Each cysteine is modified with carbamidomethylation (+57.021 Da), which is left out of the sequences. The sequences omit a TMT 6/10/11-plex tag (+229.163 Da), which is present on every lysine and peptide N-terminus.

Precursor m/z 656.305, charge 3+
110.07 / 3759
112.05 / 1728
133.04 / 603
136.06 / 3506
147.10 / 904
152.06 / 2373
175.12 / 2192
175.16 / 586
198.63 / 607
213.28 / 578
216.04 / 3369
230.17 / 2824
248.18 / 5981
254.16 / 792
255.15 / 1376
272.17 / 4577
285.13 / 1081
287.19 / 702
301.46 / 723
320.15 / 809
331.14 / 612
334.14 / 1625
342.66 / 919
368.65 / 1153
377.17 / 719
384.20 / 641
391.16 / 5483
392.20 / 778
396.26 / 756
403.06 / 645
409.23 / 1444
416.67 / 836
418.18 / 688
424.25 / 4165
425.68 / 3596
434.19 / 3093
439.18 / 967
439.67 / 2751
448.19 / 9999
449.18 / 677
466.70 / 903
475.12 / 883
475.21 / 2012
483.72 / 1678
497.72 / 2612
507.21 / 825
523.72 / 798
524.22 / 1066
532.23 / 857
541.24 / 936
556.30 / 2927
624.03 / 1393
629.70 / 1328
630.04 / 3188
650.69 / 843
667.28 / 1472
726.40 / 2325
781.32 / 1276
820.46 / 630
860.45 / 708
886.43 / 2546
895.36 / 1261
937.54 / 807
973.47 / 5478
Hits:
1) GHY(+79.97)NNVSCAVFHPR | 99%
Formula: C80[13C]4H125N25[15N]O25PS; Explained intensity: 61%; Bond coverage: 12 of 13; Species: Homo sapiens; Neutral mass: 1965.893 Da; Order not fixed by the main ion series: A9-V10
Peak assignments: H immonium = 110.07; C(cam) immonium = 133.04; y1 = 175.12; Y(ph) immonium = 216.04; whole tag = 230.17; y2-H2O = 254.16; y2-NH3 = 255.15; y2 = 272.17; int(FH) = 285.13; b1 = 287.19; int(CAV) = 331.14; b3²⁺ = 334.14; int(VFH) = 384.20; b4²⁺ = 391.16; y3-NH3 = 392.20; a2 = 396.26; y3 = 409.23; int(VSCA) = 418.18; b2 = 424.25; b5-H2O²⁺ = 439.18; b5-NH3²⁺ = 439.67; b5²⁺ = 448.19; b6²⁺ = 497.72; b7-H2O²⁺ = 532.23; b7²⁺ = 541.24; y4 = 556.30; b3 = 667.28; y6 = 726.40; b4 = 781.32; y7 = 886.43; b5 = 895.36; y8 = 973.47

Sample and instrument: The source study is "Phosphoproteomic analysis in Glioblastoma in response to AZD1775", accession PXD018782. Sample: Homo sapiens. Experimental condition: strain: patient-derived xenograft line GBM84; material: glioblastoma xenograft tumour tissue; health: glioblastoma; method: TMT6plex labelling. The protease used was trypsin. Fragmentation | HCD.